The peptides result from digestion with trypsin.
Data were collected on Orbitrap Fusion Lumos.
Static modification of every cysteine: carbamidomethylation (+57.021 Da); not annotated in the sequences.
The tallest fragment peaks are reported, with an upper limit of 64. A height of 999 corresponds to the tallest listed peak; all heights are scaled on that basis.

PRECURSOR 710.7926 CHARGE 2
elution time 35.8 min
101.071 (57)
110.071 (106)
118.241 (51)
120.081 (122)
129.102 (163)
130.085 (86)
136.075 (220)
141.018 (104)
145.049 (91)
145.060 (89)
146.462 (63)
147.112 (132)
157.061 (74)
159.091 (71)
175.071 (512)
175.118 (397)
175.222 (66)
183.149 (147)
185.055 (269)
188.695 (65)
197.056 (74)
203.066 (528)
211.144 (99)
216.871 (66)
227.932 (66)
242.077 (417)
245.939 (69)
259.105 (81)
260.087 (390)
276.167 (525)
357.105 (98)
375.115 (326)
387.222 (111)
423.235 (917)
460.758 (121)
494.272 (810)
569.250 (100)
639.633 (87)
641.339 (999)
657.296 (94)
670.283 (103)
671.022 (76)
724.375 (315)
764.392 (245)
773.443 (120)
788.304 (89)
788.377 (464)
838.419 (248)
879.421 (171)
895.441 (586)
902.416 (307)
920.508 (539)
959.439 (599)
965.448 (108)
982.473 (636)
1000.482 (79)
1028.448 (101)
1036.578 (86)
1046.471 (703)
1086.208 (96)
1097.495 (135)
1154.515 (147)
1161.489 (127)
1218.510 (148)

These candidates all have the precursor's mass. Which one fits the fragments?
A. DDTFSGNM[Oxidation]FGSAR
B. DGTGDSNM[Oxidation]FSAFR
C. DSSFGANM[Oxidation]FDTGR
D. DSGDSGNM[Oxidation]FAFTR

Answer D: DSGDSGNM[Oxidation]FAFTR. b and y ions with a match: 1 for A, 1 for B, 3 for C and 14 for D.

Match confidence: 99%
Identified fragments: 120.08: imm(F), 145.06: internal SG, 175.07: a2, 175.12: y1, 185.06: b2-H2O, 203.07: b2, 242.08: b3-H2O, 259.11: internal SGN, 260.09: b3, 276.17: y2, 357.11: b4-H2O, 375.12: b4, 423.24: y3, 494.27: y4, 641.34: y5, 724.38: y6-CH4SO, 788.38: y6, 838.42: y7-CH4SO, 895.44: y8-CH4SO, 902.42: y7, 959.44: y8, 982.47: y9-CH4SO, 1046.47: y9, 1097.50: y10-CH4SO, 1154.52: y11-CH4SO, 1161.49: y10, 1218.51: y11